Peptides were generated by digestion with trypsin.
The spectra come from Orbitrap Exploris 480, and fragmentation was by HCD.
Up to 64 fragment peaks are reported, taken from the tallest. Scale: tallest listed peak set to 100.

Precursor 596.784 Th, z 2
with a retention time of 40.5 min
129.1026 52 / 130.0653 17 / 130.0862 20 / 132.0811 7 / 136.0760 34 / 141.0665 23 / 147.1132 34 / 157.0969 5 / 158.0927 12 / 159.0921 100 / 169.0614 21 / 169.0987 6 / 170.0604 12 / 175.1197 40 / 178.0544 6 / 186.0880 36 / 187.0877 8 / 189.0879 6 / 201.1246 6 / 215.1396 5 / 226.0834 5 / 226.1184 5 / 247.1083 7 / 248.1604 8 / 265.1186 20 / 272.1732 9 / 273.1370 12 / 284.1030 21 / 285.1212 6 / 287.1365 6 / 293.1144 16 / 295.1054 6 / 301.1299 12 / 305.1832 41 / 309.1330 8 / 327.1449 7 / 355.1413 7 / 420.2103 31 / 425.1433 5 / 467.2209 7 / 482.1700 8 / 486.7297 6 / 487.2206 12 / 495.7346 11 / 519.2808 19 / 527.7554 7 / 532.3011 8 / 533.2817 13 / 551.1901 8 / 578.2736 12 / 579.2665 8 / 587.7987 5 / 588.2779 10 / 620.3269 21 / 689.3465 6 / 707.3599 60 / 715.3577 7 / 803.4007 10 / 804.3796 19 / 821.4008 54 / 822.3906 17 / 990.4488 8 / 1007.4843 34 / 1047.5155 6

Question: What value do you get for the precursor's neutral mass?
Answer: Using (m/z − 1.00728) × 2, the mass is 1191.553 Da.

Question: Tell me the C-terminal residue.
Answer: Lysine, i.e. K.

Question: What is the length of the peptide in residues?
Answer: 11 amino acid residues.

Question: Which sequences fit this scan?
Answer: ANWNSTVDGTK
Confidence in the match: 99%

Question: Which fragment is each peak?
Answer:
  129.1026 y1-H2O
  130.0862 y1-NH3
  147.1132 y1
  158.0927 a2
  159.0921 W immonium
  169.0614 b2-NH3
  186.0880 b2
  189.0879 internal-ST
  201.1246 internal-TV
  248.1604 y2
  273.1370 internal-NW-CO
  301.1299 internal-NW
  305.1832 y3
  355.1413 b3-NH3
  420.2103 y4
  495.7346 y9-NH3(2+)
  519.2808 y5
  588.2779 parent-NH3(2+)
  620.3269 y6
  689.3465 y7-H2O
  707.3599 y7
  804.3796 y8-NH3
  821.4008 y8
  990.4488 y9-NH3
  1007.4843 y9